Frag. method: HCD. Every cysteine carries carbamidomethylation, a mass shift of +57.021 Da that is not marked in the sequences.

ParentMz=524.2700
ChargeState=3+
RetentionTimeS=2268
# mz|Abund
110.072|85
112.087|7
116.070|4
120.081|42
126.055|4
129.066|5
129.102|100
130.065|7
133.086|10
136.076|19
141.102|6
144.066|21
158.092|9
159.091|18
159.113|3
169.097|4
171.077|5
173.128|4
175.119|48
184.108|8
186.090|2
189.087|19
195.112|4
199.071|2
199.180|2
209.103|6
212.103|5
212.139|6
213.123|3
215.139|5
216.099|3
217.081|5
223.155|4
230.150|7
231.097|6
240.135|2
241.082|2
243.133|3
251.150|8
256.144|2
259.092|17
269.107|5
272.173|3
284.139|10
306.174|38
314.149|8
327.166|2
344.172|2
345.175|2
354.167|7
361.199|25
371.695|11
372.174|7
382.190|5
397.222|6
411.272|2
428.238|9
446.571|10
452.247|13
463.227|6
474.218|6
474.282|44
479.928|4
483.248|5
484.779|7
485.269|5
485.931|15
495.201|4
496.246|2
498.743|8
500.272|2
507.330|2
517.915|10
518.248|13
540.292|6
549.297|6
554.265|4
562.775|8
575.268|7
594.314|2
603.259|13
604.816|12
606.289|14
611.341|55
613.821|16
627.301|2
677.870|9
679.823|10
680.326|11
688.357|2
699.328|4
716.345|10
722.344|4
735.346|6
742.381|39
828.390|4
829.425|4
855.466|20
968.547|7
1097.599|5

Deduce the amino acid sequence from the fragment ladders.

Precursor m/z = 524.2700, charge = 3+, neutral mass = 1569.788 Da.

The y series goes from the C-terminus, and its starting value is water plus a proton (19.018):
y1 175.119: +156.101 = R
y2 361.199: +186.080 = W
y3 474.282: +113.083 = L/I
y4 611.341: +137.059 = H
y5 742.381: +131.040 = M
y6 855.466: +113.085 = L/I
y7 968.547: +113.081 = L/I
y8 1097.599: +129.052 = E
Last y ion to MH+: 473.20 = an unread stretch

Reading from the N-terminal end, the b series starts at a proton (1.007):
b2 217.081: +216.074 = a gap, perhaps D + T, or E + S
b3 345.175: +128.094 = K
b4 474.218: +129.043 = E
b5 603.259: +129.041 = E
b6 716.345: +113.086 = L/I
b7 829.425: +113.080 = L/I

These steps get as far as {216.074}KEELLMHLWR, leaving the gaps open. Mass does not tell L from I, so L stands for either.

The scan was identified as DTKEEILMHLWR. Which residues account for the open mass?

Gap 216.074 -> DT (216.075)
Peptide mass: 1569.797 Da (calculated).

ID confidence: very likely
Peak annotations: y1 = 175.119; y2 = 361.199; y3 = 474.282; y4 = 611.341; y4++ = 306.174; y5 = 742.381; y5++ = 371.695; y6 = 855.466; y6++ = 428.238; y7 = 968.547; y7++ = 484.779; y8 = 1097.599; y8++ = 549.297; y9++ = 613.821; y10++ = 677.870; y10+++ = 452.247; y11+++ = 485.931; b2 = 217.081; b3 = 345.175; b4 = 474.218; b5 = 603.259; b6 = 716.345; b7 = 829.425; y1-NH3 = 158.092; y2-NH3 = 344.172; y4-NH3 = 594.314; y8-H2O++ = 540.292; y9-H2O++ = 604.816; b2-H2O = 199.071; b3-H2O = 327.166; a2 = 189.087; a5 = 575.268; TK-H2O internal = 212.139; EI-CO internal = 215.139; HL-CO internal = 223.155; TK internal = 230.150; EE-CO internal = 231.097; EE-H2O internal = 241.082; EI internal = 243.133; HL internal = 251.150; EE internal = 259.092; MH internal = 269.107; EEI-H2O internal = 354.167; EEI internal = 372.174; LMH internal = 382.190; KEEI internal = 500.272; Imm-H = 110.072; Imm-R-NH3 = 112.087; Imm-W = 159.091